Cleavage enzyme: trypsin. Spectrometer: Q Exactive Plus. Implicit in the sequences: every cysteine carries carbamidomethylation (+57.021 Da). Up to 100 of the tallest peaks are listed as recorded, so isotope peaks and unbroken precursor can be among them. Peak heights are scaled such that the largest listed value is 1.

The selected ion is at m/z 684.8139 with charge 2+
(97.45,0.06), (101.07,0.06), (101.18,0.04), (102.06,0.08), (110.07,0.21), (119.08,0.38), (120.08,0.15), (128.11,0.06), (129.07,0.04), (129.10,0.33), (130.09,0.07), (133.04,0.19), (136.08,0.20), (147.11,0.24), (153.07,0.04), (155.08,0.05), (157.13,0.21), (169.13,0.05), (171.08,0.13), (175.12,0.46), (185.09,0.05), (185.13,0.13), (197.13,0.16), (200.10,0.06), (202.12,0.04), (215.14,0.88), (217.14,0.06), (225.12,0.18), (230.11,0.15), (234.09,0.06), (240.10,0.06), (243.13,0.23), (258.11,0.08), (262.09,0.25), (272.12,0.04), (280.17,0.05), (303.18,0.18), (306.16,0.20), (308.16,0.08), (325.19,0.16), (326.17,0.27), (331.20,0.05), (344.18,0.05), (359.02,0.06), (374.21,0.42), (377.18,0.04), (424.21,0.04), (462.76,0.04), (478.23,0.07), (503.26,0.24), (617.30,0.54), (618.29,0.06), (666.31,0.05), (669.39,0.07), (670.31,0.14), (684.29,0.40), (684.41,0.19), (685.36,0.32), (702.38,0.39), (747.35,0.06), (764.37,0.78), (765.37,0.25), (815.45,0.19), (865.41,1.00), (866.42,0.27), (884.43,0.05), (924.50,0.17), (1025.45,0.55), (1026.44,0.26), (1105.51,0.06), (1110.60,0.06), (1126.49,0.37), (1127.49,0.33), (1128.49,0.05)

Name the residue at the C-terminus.
R = arginine.

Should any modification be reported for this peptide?
No, there is none to report.

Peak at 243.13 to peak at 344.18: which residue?
Observed difference: 101.05. Matching residue: threonine (T). Residue mass: 101.05.

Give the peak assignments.
175.12 y(1)+, 303.18 y(2)+, 374.21 y(3)+, 503.26 y(4)+, 617.30 y(5)+, 764.37 y(6)+, 865.41 y(7)+, 1025.45 y(8)+, 1126.49 y(9)+, 243.13 b(2)+, 344.18 b(3)+, 747.35 y(6)-NH3+, 424.21 y(7)-H2O++, 225.12 b(2)-H2O+, 326.17 b(3)-H2O+, 102.06 a(1)+, 215.14 a(2)+, 200.10 internal-AQ, 234.09 internal-TC-CO, 262.09 internal-TC, 101.07 Q immonium, 120.08 F immonium, 133.04 C(cam) immonium, 765.37 y(6)+ isotope, 866.42 y(7)+ isotope, 1026.44 y(8)+ isotope, 1127.49 y(9)+ isotope, 1128.49 y(9)+ 2nd isotope

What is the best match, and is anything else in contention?
ELTCTFNEAQR
ID confidence: almost certain
Other contenders: none close

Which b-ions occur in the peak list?
b2 and b3.

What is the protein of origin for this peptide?
G protein-coupled receptor kinase 3 (Grk3, Q3UYH7), residues 646 to 656.

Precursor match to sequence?
We calculate m/z 684.8143, so the error is -0.5 ppm.